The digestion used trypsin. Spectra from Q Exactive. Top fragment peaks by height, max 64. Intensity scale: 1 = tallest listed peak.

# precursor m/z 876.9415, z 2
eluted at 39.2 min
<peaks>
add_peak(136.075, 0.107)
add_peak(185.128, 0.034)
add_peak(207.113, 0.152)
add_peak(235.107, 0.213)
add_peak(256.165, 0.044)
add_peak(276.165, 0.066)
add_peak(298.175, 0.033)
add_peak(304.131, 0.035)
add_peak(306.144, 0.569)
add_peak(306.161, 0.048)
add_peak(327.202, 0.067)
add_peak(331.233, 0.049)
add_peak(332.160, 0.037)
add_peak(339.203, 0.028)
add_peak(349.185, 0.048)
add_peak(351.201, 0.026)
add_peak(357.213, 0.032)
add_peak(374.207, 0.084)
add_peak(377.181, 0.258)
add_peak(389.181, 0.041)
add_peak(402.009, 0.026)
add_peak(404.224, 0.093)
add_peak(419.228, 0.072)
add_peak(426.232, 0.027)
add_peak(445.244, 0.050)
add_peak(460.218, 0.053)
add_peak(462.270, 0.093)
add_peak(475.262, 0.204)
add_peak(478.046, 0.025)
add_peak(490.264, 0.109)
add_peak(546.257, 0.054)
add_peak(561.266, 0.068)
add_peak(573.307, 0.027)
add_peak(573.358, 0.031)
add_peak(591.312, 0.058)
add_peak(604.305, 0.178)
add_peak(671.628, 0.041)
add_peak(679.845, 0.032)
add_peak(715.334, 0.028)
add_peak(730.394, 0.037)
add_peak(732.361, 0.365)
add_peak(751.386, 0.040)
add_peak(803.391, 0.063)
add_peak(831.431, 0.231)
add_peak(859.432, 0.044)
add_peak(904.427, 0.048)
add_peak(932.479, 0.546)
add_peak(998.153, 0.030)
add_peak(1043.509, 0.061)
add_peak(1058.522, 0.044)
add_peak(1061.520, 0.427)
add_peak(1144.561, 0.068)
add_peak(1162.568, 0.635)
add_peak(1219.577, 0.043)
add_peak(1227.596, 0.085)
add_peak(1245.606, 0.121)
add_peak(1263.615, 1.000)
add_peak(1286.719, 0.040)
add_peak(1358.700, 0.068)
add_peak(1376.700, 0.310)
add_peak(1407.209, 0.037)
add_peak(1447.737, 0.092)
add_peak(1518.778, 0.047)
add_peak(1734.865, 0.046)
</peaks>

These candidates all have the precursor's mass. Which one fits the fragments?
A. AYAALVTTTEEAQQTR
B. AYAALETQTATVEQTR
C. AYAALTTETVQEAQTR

C: AYAALTTETVQEAQTR. Ion types: b and y; matched: 11 for A, 10 for B and 18 for C.

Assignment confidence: near certain
Labelled peaks: 276.165 is y2; 404.224 is y3; 475.262 is y4; 604.305 is y5; 732.361 is y6; 831.431 is y7; 932.479 is y8; 1061.520 is y9; 1162.568 is y10; 1263.615 is y11; 1376.700 is y12; 1447.737 is y13; 1518.778 is y14; 235.107 is b2; 306.144 is b3; 377.181 is b4; 490.264 is b5; 591.312 is b6; 715.334 is y6-NH3; 1043.509 is y9-H2O; 1144.561 is y10-H2O; 1245.606 is y11-H2O; 1358.700 is y12-H2O; 679.845 is y12-H2O++; 573.307 is b6-H2O; 803.391 is b8-H2O; 207.113 is a2; 349.185 is a4; 462.270 is a5; 185.128 is internal-AL; 256.165 is internal-AAL; 357.213 is internal-AALT; 419.228 is internal-YAAL; 136.075 is Y immonium